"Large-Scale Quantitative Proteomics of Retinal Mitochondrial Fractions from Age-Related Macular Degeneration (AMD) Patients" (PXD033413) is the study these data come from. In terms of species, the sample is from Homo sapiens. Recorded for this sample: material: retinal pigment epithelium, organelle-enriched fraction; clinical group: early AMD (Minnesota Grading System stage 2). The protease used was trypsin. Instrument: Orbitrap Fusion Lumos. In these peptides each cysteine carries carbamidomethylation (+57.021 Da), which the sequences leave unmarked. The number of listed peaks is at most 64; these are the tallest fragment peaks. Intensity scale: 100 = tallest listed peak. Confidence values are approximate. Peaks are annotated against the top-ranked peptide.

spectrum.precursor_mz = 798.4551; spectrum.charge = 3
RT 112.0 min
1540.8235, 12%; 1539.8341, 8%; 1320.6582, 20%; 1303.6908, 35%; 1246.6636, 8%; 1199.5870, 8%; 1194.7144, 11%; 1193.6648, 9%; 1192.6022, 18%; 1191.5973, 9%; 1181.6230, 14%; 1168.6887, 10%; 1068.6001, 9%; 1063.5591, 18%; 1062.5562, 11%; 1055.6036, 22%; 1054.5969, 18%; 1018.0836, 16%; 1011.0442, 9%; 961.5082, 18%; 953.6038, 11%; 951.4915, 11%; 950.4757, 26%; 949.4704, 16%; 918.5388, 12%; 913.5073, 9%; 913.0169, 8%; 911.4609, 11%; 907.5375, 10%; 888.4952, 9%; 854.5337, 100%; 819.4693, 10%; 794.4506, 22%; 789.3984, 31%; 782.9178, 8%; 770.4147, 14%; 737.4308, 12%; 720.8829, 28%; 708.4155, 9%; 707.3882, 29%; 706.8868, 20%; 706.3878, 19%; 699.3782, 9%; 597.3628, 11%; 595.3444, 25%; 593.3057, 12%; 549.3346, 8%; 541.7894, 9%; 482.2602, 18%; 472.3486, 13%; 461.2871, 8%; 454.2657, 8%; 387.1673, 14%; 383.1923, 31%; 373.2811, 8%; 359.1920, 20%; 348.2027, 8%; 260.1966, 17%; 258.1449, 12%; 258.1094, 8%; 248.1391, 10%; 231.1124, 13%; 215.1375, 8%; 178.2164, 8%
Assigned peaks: b3 at 258.1449 | y2 at 260.1966 | internal PLH at 348.2027 | b4 at 359.1920 | y3 at 373.2811 | internal PVAD at 383.1923 | internal PLHL at 461.2871 | y4 at 472.3486 | internal PVADV at 482.2602 | internal PVADVL at 595.3444 | b7 at 706.3878 | b14++ at 720.8829 | b15++ at 770.4147 | b8 at 819.4693 | y8 at 854.5337 | y17++ at 913.0169 | b9 at 918.5388 | y9 at 953.6038 | b19++ at 961.5082 | b20++ at 1011.0442 | y19++ at 1018.0836 | y20++ at 1068.6001 | b12 at 1246.6636 | b13 at 1303.6908 | b15 at 1539.8341
Likeliest peptide: SGLTPLHLVAQEGHVPVADVLIK
Match confidence: firm, 99%
Molecular formula: C109H181N29O31
Calculated monoisotopic mass: 2392.3478 Da
Precursor mass error: -1.8 ppm
Cleavages seen: 13 of 22
From protein: Ankyrin-1 (ANK1, P16157)
Organism: Homo sapiens
Precursor neutral mass: 2392.343 Da